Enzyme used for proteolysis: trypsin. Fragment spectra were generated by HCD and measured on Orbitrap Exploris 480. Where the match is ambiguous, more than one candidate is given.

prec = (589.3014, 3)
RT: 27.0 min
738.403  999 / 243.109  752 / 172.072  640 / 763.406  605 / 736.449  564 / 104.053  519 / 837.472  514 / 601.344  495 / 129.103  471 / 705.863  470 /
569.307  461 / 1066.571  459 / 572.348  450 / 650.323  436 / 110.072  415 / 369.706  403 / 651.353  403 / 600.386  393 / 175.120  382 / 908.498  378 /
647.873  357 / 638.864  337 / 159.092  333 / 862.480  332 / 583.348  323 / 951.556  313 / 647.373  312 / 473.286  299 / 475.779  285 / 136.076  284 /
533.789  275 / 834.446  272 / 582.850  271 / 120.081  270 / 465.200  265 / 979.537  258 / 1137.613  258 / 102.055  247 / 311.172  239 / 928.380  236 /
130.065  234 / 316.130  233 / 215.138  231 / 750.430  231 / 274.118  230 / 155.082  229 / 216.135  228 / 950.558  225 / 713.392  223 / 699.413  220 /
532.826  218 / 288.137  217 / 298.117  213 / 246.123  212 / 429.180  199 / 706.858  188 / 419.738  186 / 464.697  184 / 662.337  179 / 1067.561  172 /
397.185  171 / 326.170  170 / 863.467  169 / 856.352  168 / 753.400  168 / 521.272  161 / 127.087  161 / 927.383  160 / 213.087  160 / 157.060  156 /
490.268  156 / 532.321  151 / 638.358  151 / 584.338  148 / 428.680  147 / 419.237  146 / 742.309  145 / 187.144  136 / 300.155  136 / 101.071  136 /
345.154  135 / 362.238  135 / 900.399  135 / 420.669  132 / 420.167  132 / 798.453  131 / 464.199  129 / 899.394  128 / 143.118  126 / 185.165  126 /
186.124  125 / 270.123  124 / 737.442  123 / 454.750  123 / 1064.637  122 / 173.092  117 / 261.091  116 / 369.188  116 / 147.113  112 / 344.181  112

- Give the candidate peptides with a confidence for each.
  GNAISWASAGTVGFKGSR [very likely]

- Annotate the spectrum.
  120.081 imm F
159.092 imm W
172.072 b2
175.120 y1
243.109 b3
454.750 y9(2+)
490.268 y10(2+)
533.789 y11(2+)
569.307 y12(2+)
705.863 y14(2+)
750.430 y7
753.400 y15-18(2+)
834.446 y8-17
908.498 y9
979.537 y10
1066.571 y11
1137.613 y12

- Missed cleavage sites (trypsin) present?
  Missed cleavage count: 1; located after K15.

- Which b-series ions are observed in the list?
  b2 and b3.

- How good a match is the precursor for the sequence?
  Theoretical m/z 589.3042; mass error -4.7 ppm.

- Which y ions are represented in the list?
  y1, y7, y9, y10, y11, y12 and y14.